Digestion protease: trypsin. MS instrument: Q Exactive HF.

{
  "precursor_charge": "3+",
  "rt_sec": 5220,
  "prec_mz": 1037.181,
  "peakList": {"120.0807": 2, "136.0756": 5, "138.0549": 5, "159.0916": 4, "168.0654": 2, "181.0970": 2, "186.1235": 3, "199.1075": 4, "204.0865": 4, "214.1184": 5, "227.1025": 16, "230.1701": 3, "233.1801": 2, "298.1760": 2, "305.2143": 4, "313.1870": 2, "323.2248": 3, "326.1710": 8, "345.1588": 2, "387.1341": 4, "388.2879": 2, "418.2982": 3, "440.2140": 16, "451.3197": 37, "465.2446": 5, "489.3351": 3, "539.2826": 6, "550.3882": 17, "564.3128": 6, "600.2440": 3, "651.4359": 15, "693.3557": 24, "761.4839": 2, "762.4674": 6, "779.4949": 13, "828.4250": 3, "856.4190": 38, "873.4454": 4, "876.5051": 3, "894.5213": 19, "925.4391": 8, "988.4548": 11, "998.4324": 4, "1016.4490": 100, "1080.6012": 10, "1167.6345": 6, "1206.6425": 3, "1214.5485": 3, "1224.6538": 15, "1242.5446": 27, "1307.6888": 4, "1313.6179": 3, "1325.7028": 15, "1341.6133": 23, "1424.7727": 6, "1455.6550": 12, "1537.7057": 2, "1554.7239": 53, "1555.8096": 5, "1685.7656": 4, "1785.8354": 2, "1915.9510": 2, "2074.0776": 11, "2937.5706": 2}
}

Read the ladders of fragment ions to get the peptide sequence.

The neutral mass calculated from the precursor m/z 1037.181 and charge 3+ is 3108.521 Da.

Starting from water plus a proton (19.018), the y series reads from the C-terminus:
y1 451.3197: +432.3019 = K(+304.21)
y2 550.3882: +99.0685 = V
y3 651.4359: +101.0477 = T
y4 779.4949: +128.0590 = Q
y5 894.5213: +115.0264 = D
y6 1080.6012: +186.0799 = W
y7 1167.6345: +87.0333 = S
y8 1224.6538: +57.0193 = G
y9 1325.7028: +101.0490 = T
y10 1424.7727: +99.0699 = V
y11 1555.8096: +131.0369 = M
Gap from the last y ion to MH+: 1553.72 = unidentified residues

b series, read from the N-terminus, starting from a proton (1.007):
b1 465.2446: +464.2373 = C(+57.02) with the terminal +304.21
b2 564.3128: +99.0682 = V
b3 693.3557: +129.0429 = E
b4 856.4190: +163.0633 = Y
b5 1016.4490: +160.0300 = C(+57.02)
b7 1242.5446: +226.0956 = maybe E + P; order not shown
b8 1341.6133: +99.0687 = V
b9 1455.6550: +114.0417 = N
b10 1554.7239: +99.0689 = V
b11 1685.7656: +131.0417 = M

These singly charged ions give only part of the sequence: (tmtpro)-C(cam)VEYC(cam)[226.0956 Da]VNVMVTGSWDQTVK(tmtpro).

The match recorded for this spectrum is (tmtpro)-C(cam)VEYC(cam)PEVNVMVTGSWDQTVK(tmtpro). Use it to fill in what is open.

The gap of 226.0956 is PE, calculated 226.095.
Calculated mass 3108.522 Da; observed 3108.521 Da.

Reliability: 0.99
Annotation: imm. Y = 136.0756, imm. W = 159.0916, VN-CO internal = 186.1235, PE-CO internal = 199.1075, VN internal = 214.1184, PE internal = 227.1025, whole tag = 305.2143, VNV internal = 313.1870, PEV internal = 326.1710, NVM internal = 345.1588, C(cam)PE internal = 387.1341, PEVN internal = 440.2140, y1+ = 451.3197, b1+ = 465.2446, PEVNV internal = 539.2826, y2+ = 550.3882, b2+ = 564.3128, y3+ = 651.4359, b3+ = 693.3557, y4-H2O+ = 761.4839, y4-NH3+ = 762.4674, y4+ = 779.4949, a4+ = 828.4250, b4+ = 856.4190, y5-H2O+ = 876.5051, y5+ = 894.5213, a5+ = 988.4548, b5-H2O+ = 998.4324, b5+ = 1016.4490, y6+ = 1080.6012, y7+ = 1167.6345, y8-H2O+ = 1206.6425, a7+ = 1214.5485, y8+ = 1224.6538, b7+ = 1242.5446, y9-H2O+ = 1307.6888, a8+ = 1313.6179, y9+ = 1325.7028, b8+ = 1341.6133, y10+ = 1424.7727, b9+ = 1455.6550, b10-NH3+ = 1537.7057, b10+ = 1554.7239, y11+ = 1555.8096, b11+ = 1685.7656